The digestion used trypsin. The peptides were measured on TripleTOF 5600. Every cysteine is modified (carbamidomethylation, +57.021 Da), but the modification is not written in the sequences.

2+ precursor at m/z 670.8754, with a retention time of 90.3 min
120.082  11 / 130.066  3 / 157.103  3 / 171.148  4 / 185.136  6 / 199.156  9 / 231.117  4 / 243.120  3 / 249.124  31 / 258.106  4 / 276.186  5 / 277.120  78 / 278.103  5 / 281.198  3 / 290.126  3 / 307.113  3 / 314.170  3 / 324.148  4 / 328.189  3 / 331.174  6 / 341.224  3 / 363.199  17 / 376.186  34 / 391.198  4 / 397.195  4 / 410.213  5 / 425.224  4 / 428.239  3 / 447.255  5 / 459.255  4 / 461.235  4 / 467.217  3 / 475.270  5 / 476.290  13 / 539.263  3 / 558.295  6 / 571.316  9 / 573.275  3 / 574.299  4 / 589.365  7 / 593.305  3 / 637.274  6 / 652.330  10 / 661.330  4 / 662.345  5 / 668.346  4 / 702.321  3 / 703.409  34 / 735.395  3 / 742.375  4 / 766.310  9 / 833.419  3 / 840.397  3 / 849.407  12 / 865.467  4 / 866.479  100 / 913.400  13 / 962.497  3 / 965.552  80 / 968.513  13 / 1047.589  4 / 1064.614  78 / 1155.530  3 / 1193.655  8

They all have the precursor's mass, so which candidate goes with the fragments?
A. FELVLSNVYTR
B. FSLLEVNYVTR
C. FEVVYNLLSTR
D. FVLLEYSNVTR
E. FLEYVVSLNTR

Answer: C

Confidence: 0.99
Fragment annotation: 120.08 = immonium F, 249.12 = a2+, 277.12 = b2+, 328.19 = int. EVV, 363.20 = y3+, 376.19 = b3+, 391.20 = int. YNL, 425.22 = y7-NH3++, 459.26 = y4-NH3+, 476.29 = y4+, 589.37 = y5+, 662.35 = p-NH3++, 703.41 = y6+, 866.48 = y7+, 965.55 = y8+, 1047.59 = y9-NH3+, 1064.61 = y9+, 1193.66 = y10+